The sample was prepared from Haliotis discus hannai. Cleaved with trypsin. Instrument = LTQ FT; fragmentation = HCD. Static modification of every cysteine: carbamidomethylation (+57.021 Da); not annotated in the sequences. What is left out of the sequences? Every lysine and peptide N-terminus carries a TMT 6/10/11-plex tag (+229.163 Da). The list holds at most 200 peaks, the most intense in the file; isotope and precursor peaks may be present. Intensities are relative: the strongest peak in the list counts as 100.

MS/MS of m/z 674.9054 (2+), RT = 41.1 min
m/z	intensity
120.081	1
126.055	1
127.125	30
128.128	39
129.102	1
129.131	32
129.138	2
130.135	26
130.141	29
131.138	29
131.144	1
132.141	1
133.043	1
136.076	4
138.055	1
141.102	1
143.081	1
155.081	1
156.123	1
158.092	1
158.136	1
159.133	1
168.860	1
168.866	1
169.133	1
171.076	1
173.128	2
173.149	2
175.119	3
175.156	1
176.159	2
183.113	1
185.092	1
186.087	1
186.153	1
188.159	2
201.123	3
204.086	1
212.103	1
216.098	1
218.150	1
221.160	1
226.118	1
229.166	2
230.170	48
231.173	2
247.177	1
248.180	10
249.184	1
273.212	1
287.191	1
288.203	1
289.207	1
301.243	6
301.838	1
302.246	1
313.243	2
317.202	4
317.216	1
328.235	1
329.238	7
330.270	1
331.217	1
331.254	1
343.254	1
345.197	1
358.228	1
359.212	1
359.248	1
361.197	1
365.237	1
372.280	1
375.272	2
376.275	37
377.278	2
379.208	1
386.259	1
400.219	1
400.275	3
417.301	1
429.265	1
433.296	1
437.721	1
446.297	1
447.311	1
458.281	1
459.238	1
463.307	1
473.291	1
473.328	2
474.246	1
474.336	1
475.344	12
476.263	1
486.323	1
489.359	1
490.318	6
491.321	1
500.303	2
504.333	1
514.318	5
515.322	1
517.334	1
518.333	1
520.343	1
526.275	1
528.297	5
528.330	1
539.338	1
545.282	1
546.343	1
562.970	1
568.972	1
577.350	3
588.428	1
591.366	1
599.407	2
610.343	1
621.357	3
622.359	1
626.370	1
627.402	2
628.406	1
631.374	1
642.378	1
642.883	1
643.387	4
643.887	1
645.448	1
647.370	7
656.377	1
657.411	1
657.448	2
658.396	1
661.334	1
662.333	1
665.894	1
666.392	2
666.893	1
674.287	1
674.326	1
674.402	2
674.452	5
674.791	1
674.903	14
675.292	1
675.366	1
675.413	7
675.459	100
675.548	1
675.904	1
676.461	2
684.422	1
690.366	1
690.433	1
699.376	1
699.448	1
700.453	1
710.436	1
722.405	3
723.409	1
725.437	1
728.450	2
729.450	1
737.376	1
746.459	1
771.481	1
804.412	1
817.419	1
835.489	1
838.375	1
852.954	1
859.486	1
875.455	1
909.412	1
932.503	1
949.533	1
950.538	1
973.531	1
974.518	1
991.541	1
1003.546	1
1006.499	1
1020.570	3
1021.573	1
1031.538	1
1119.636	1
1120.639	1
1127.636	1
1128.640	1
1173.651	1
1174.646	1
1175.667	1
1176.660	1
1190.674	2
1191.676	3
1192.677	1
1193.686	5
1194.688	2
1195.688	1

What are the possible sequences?
VANLTMNK
Confidence in the match: 0.99
Close rivals: none in contention

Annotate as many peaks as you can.
m/z 376.275: y1
m/z 490.318: y2
m/z 621.357: y3
m/z 722.405: y4
m/z 835.489: y5
m/z 949.533: y6
m/z 1020.570: y7
m/z 329.238: b1
m/z 400.275: b2
m/z 514.318: b3
m/z 627.402: b4
m/z 728.450: b5
m/z 859.486: b6
m/z 973.531: b7
m/z 359.248: y1-NH3
m/z 473.291: y2-NH3
m/z 932.503: y6-NH3
m/z 1003.546: y7-NH3
m/z 710.436: b5-H2O
m/z 301.243: a1
m/z 372.280: a2
m/z 486.323: a3
m/z 599.407: a4
m/z 700.453: a5
m/z 665.894: prec-H2O++
m/z 666.392: prec-NH3++
m/z 674.903: prec++
m/z 400.219: int(ANLT)
m/z 230.170: tag ion
m/z 127.125: reporter ion
m/z 128.128: reporter ion
m/z 129.131: reporter ion
m/z 129.138: reporter ion
m/z 130.135: reporter ion
m/z 130.141: reporter ion
m/z 131.138: reporter ion
m/z 131.144: reporter ion
m/z 132.141: reporter ion isotope
m/z 231.173: tag ion isotope
m/z 302.246: a1 isotope
m/z 377.278: y1 isotope
m/z 491.321: y2 isotope
m/z 515.322: b3 isotope
m/z 622.359: y3 isotope
m/z 628.406: b4 isotope
m/z 666.893: prec-NH3++ isotope
m/z 723.409: y4 isotope
m/z 729.450: b5 isotope
m/z 950.538: y6 isotope
m/z 1021.573: y7 isotope

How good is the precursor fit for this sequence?
Theoretical m/z = 674.9048, thus error = +0.9 ppm.

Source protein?
Paramyosin (A0A286QYA2), residues 811 to 818.

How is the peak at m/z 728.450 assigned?
The ion b5 gives the peak at m/z 728.450; it corresponds to the first 5 residues (VANLT), charge 1+.